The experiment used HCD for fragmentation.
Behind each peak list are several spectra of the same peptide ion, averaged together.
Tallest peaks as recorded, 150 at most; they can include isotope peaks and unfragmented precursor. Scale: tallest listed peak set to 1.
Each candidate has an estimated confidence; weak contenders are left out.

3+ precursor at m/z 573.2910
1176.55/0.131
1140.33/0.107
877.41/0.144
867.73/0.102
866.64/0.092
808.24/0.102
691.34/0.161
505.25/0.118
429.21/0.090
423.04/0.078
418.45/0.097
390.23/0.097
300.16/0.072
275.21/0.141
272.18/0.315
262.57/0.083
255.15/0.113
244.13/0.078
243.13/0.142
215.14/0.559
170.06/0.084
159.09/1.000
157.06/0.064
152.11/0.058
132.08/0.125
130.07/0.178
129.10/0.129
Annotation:
129.10: y1-18
159.09: Imm-W
215.14: a2
243.13: b2
244.13: y4-18(2+)
275.21: y2
300.16: internal LAD
390.23: y3
429.21: b3
505.25: y4
691.34: y5
877.41: y6
1176.55: y9
Proposed peptides:
1. LEWLADIWWDDKK: very high, 99%
Elemental formula: C83H116N18O22